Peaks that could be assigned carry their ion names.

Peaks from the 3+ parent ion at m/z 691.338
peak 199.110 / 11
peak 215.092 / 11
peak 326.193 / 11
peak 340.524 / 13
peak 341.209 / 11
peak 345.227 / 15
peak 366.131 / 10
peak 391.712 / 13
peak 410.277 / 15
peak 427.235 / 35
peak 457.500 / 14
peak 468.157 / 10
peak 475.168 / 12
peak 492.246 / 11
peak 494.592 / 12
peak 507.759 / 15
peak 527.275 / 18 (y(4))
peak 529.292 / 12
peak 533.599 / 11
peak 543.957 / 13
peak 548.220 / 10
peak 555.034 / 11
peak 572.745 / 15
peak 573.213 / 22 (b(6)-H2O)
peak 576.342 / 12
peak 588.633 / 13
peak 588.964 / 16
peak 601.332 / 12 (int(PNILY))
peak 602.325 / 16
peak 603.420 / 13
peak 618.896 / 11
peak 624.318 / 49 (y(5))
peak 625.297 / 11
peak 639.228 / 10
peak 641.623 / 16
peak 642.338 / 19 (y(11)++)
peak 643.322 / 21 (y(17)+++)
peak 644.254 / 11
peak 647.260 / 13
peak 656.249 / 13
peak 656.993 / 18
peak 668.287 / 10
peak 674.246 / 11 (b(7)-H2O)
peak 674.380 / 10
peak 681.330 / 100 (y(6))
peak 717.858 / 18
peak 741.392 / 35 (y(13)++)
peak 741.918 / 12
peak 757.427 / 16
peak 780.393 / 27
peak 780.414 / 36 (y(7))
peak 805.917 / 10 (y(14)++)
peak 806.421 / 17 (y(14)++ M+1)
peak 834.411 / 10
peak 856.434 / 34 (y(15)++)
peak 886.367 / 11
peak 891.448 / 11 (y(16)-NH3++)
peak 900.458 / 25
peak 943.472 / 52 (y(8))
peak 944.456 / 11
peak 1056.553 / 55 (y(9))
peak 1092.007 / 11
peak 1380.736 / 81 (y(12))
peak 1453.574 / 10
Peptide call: SGESTETPNILYVGPHQSR (high)
Formula: C88H138N26O32
Share of listed intensity explained: 48%
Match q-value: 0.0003
Residues the ladder does not order: S1-G2, E3-S4, N9-I10, H16-R19

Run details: The peptides result from digestion with trypsin.